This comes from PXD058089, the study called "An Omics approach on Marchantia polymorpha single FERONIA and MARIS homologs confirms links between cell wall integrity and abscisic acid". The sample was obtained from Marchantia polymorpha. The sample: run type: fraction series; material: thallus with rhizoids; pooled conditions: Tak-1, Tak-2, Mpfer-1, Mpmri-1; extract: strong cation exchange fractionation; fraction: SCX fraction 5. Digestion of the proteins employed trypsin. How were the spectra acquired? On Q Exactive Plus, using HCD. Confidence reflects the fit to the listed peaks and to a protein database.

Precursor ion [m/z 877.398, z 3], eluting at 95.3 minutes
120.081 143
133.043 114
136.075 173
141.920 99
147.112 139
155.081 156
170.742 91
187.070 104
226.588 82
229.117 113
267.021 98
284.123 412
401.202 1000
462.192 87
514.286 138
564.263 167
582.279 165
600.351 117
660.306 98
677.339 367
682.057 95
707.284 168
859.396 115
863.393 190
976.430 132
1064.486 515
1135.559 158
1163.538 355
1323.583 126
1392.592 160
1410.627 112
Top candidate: C[Pyro-carbamidomethyl]VAHLIGESGGVC[Carbamidomethyl]SITEDTM[Oxidation]LPGEV (35%) / anything else (65%)
Ions assigned:
133.043,imm. C(cam)
155.081,internal-PG
187.070,internal-GE
229.117,y2-H2O
284.123,internal-PGE
401.202,y4
514.286,y5
564.263,b5
582.279,b12^2
677.339,b6
859.396,y8-H2O
863.393,b8
976.430,b19-H2O^2
1064.486,b11
1135.559,a12
1163.538,b12
1323.583,b13
1392.592,b14-H2O
1410.627,b14